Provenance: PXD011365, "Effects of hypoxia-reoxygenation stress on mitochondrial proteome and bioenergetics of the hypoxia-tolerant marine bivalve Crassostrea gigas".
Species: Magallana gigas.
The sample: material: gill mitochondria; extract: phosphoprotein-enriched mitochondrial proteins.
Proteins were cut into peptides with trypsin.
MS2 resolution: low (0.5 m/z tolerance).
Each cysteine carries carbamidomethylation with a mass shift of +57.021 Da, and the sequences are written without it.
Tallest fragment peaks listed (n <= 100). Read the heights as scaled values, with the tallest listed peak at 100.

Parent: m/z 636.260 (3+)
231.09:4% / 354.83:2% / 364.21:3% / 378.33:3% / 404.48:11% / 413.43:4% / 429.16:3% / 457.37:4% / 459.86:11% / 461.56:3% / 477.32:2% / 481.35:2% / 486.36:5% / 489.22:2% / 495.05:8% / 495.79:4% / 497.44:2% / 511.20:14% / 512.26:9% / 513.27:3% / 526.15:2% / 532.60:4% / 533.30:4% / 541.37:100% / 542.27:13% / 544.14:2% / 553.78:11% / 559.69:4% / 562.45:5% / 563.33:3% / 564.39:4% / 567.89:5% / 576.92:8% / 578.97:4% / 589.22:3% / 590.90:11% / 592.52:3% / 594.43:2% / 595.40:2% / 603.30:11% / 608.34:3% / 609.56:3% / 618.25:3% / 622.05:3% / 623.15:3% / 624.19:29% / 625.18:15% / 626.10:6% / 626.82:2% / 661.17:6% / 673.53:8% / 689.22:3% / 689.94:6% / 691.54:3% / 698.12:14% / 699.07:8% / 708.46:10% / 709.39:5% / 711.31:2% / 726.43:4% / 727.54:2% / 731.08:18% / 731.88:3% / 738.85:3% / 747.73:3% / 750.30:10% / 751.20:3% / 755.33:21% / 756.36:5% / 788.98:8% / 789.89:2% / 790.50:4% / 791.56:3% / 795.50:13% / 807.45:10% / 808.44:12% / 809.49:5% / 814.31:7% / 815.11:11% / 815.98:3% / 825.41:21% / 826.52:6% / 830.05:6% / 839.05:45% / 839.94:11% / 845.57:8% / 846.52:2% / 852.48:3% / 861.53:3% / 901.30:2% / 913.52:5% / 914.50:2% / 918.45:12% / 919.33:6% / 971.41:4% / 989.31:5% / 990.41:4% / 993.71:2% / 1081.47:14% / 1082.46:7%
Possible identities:
1. DDSEDVKEAYDEFCGK | 95%
Mods: only the fixed ones; Chemical formula: C79H115N19O34S; Residues whose order the peaks leave open: K7-Y10, D11-E12, C14-K16
Peak annotations: 231.09 -> b2+, 364.21 -> y3+, 459.86 -> b8++ or y7++, 511.20 -> y4+, 576.92 -> b10++, 624.19 -> y10++, 661.17 -> b6+, 673.53 -> y11++, 731.08 -> y12++, 755.33 -> y6+, 756.36 -> y6+ iso1, 795.50 -> y13++, 839.05 -> y14++, 918.45 -> y7+ or b8+